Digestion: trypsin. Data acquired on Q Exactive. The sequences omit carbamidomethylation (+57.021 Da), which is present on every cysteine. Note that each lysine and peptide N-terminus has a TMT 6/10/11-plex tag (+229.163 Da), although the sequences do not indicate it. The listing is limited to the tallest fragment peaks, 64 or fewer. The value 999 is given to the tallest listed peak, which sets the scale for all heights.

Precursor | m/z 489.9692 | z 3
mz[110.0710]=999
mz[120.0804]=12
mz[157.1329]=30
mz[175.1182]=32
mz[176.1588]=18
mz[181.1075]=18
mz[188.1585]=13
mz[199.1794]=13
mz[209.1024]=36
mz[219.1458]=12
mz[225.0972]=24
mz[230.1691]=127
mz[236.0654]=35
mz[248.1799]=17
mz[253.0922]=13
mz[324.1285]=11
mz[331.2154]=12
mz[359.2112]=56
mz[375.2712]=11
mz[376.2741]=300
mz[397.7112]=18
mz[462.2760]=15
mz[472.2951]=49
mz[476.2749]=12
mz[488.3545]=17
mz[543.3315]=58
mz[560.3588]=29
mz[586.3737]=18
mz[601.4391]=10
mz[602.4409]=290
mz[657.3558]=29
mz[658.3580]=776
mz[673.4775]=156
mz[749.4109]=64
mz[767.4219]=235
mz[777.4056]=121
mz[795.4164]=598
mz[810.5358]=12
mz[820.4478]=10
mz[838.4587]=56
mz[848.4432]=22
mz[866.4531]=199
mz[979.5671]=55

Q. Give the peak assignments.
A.
| m/z | ion |
|---|---|
| 376.2741 | y(1) +K |
| 602.4409 | y(3) +II |
| 673.4775 | y(4) +A |
| 810.5358 | y(5) +H |
| 359.2112 | b(1) +E |
| 472.2951 | b(2) +I |
| 543.3315 | b(3) +A |
| 658.3580 | b(4) +D |
| 795.4164 | b(5) +H |
| 866.4531 | b(6) +A |
| 979.5671 | y(7)-NH3 |
| 777.4056 | b(5)-H2O |
| 848.4432 | b(6)-H2O |
| 331.2154 | a(1) |
| 767.4219 | a(5) |
| 838.4587 | a(6) |
| 181.1075 | int. HA-CO |
| 209.1024 | int. HA |
| 225.0972 | int. DH-CO |
| 253.0922 | int. DH |
| 324.1285 | int. ADH |
| 110.0710 | imm H |
| 230.1691 | intact tag |

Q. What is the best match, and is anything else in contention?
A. EIADHAIIK (near certain)

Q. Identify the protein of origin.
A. acetate--CoA ligase (NEMVEDRAFT_v1g184779, A7S2B4), residues 215 to 223.